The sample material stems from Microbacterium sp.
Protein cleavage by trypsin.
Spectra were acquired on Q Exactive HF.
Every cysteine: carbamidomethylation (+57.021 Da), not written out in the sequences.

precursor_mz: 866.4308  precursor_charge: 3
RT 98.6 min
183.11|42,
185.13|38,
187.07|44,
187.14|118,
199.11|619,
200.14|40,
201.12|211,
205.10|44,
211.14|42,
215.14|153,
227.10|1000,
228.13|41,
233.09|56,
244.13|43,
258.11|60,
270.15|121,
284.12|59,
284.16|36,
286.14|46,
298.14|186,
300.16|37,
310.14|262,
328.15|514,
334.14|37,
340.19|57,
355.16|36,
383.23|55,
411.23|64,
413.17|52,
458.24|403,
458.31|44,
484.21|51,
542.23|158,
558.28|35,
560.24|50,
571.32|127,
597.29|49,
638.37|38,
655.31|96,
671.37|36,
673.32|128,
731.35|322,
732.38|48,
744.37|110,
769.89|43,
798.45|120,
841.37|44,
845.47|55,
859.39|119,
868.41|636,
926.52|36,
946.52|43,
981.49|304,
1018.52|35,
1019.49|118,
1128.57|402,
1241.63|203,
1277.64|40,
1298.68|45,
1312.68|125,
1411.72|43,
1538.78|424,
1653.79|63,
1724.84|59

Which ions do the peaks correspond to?
458.24	y4+
571.32	y5+
731.35	y6+
868.41	y7+
981.49	y8+
1128.57	y9+
1241.63	y10+
1312.68	y11+
1538.78	y13+
769.89	y13++
1653.79	y14+
1724.84	y15+
201.12	b2+
183.11	b2-H2O+
284.12	internal-ADP
298.14	internal-PEA
300.16	internal-LAD
310.14	internal-TPE-H2O
328.15	internal-TPE
334.14	internal-TMT
411.23	internal-PEAI
413.17	internal-ADPE
560.24	internal-PETMT
671.37	internal-PEAIFI
673.32	internal-PETMTL

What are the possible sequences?
VTPETMTLADPEAIFIHCLPADR [firm, 99%]

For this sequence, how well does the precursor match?
Compared with the calculated m/z (866.4295), the error amounts to +1.5 ppm.

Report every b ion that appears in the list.
b2.